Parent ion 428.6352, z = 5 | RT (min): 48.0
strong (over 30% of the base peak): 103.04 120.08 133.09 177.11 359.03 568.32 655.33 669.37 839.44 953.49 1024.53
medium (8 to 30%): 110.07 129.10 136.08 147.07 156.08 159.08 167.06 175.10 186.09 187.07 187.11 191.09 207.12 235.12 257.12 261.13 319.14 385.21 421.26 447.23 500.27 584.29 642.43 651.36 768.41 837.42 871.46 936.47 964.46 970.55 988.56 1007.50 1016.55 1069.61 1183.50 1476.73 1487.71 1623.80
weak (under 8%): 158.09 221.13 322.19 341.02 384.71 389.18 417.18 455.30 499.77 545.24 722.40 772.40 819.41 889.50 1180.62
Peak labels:
imm. H: 110.07
imm. Y: 136.08
y1: 156.08
internal-ANA: 257.12
y2: 319.14
internal-LAH: 322.19
y6++: 384.71
b4-NH3: 417.18
y3: 447.23
internal-QKVV: 455.30
b10-H2O++: 499.77
b10-NH3++: 500.27
b5-NH3: 545.24
y4: 584.29
y5: 655.33
y6: 768.41
b7-NH3: 772.40
y7: 839.44
b8-NH3: 871.46
y8-NH3: 936.47
y8: 953.49
a10: 988.56
y9-NH3: 1007.50
b10: 1016.55
y9: 1024.53
y11: 1180.62
Possible identities:
#1 QAAYQKVVAGVANALAHKYH (confidence 99%)
Mods: none | Chemical formula: C97H151N29O26 | Calculated mass: 2138.1385 Da | Error: +0.5 ppm | Share of listed intensity explained: 36% | Bonds covered: 11 of 19 | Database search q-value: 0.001 | Order not shown by the fragments: Q1-A9

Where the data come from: Sampled organism(s): Homo sapiens. The sample: material: jejunum biopsy tissue; extract: peptides, guanidine HCl homogenate, acetonitrile precipitation, HLB solid phase extraction, reduced and alkylated. No protease digestion was performed before the peptides were measured. The spectra were recorded on Q Exactive.